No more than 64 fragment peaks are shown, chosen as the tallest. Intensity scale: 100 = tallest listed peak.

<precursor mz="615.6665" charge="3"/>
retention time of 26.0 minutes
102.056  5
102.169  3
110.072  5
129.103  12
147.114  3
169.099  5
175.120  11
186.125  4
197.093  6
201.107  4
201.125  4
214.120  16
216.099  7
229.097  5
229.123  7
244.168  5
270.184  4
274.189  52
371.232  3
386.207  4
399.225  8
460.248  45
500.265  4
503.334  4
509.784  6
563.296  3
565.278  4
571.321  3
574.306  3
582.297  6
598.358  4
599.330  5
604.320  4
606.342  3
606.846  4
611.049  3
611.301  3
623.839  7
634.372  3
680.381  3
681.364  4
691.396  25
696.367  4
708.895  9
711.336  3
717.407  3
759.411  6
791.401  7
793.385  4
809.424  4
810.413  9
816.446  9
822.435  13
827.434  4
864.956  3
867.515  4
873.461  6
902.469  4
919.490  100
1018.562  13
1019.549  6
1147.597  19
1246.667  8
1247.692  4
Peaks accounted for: y1 (147.114) | y4 (503.334) | y5 (634.372) | y6 (691.396) | y7 (822.435) | y8 (919.490) | y8²⁺ (460.248) | y9 (1018.562) | y9²⁺ (509.784) | y10 (1147.597) | y10²⁺ (574.306) | y11 (1246.667) | y11²⁺ (623.839) | y12²⁺ (680.381) | y13²⁺ (708.895) | y14²⁺ (759.411) | y15²⁺ (816.446) | y16²⁺ (873.461) | b2 (214.120) | b8 (827.434) | y1-H2O (129.103) | y8-NH3 (902.469) | y16-NH3²⁺ (864.956) | b2-NH3 (197.093) | b6-NH3 (582.297) | b7-NH3 (681.364) | b8-H2O (809.424) | b8-NH3 (810.413) | a2 (186.125) | int. SL (201.125) | int. NT (216.099) | int. NN (229.097) | int. GLV (270.184) | int. TGLV (371.232) | int. NTGL (386.207) | int. GLVE (399.225) | imm. E (102.056)
Sequence: VNNTGLVEVPMGMSLRK
Chance of being right: 99%
Mods: none; Theoretical neutral mass: 1843.9648 Da; Error: +7.0 ppm; Source protein: NADH:ubiquinone reductase (H+-translocating) (DEACI_0615, A0A8S0WF70); Location: 417-433; Organism: Acididesulfobacillus acetoxydans; Neutral mass: 1843.978 Da; Stretches of unproven order: S14-R16

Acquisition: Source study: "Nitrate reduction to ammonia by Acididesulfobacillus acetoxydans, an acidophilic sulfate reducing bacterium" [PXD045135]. The sample originates from Acididesulfobacillus acetoxydans. Proteolytic enzyme: trypsin. Acquisition: HCD on Orbitrap Exploris 480.